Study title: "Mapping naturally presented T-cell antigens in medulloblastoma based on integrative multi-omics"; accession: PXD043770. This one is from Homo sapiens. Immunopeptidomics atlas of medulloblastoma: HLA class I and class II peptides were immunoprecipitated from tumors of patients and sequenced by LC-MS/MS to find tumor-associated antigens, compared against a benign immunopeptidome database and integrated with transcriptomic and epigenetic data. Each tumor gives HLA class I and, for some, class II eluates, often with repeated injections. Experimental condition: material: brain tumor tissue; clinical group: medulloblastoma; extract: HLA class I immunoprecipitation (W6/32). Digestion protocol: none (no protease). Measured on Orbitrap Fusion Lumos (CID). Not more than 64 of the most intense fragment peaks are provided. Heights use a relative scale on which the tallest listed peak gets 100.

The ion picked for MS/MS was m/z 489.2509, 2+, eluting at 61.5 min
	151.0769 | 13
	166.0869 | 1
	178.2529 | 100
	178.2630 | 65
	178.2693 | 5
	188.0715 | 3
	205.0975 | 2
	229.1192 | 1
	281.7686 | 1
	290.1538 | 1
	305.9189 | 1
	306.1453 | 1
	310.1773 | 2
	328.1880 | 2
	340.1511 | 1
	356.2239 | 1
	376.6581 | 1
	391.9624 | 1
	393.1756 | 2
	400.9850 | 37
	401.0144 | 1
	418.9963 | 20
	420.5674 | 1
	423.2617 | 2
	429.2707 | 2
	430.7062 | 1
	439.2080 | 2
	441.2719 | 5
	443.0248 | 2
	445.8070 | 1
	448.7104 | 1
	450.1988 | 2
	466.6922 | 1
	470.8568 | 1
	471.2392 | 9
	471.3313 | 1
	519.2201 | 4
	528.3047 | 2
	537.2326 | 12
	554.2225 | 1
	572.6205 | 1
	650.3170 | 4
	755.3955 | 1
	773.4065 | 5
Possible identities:
* EVVISGSTW	90%
PTMs: none | Chemical formula: C44H68N10O15 | Theoretical neutral mass: 976.4866 Da | Error: +0.7 ppm | Backbone bonds with an ion: 7 of 8 | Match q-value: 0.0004 | Organism: Homo sapiens | Precursor neutral mass: 976.487 Da | Residues whose order the peaks leave open: E1-V2
Peaks accounted for:
ion	m/z
y1 +W	205.0975
y2 +T	306.1453
y3 +S	393.1756
y4 +G	450.1988
y5 +S	537.2326
y6 +I	650.3170
b2 +EV	229.1192
b3 +V	328.1880
b4 +I	441.2719
b5 +S	528.3047
b8 +GST	773.4065
y5-H2O	519.2201
b3-H2O	310.1773
b4-H2O	423.2617
b8-H2O	755.3955